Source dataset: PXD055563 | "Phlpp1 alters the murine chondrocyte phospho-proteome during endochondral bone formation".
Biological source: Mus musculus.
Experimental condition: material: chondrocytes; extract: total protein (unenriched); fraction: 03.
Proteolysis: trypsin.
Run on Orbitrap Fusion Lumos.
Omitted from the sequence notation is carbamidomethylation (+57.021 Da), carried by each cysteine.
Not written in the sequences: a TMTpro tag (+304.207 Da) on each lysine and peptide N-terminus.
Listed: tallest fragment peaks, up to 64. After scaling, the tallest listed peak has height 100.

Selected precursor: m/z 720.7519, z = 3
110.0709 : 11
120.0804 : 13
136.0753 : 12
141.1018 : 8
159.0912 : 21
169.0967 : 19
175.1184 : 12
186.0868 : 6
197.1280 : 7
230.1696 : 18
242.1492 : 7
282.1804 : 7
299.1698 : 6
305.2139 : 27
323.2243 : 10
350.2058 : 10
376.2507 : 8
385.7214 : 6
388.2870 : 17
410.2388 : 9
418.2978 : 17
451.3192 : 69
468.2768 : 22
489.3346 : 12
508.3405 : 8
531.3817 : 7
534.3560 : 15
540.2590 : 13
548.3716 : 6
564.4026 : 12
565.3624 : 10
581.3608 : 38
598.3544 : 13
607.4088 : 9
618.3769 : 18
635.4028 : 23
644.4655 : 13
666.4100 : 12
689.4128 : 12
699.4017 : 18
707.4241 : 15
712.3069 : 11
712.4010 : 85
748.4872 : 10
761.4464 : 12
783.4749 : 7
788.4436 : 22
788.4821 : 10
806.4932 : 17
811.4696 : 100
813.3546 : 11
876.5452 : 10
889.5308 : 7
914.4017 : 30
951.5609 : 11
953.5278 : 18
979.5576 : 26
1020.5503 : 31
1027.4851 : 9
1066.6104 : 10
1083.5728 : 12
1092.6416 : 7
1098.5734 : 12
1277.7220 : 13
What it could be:
- YLMVPALQGALTM(+15.99)K (99%)
Elemental formula: C86[13C]14H168N18[15N]4O25S2; Bonds covered: 10 of 13; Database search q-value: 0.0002; Protein: Immunoglobulin-binding protein 1 (Igbp1, Q61249); Location: 79-92; Stretches of unproven order: P5-A6, Q8-G9, A10-L11
Peak assignments: 136.0753 imm Y, 242.1492 internal GAL, 282.1804 internal PAL, 299.1698 internal LQG, 305.2139 cleaved tag, 350.2058 y3++, 410.2388 internal PALQ, 451.3192 y1, 468.2768 b1, 534.3560 y2-CH4SO, 581.3608 b2, 598.3544 y2, 635.4028 y3-CH4SO, 699.4017 y3, 712.4010 b3, 748.4872 y4-CH4SO, 783.4749 a4, 811.4696 b4, 876.5452 y6-CH4SO, 951.5609 a6, 979.5576 b6, 1092.6416 b7, 1277.7220 b9
Likely interfering peptide: ALETSVDLITTGDFMSR (3+), giving 175.1184 y1, 489.3346 b2, 540.2590 y4, 618.3769 b3, 712.3069 y6, 813.3546 y7, 914.4017 y8, 1020.5503 b7, 1027.4851 y9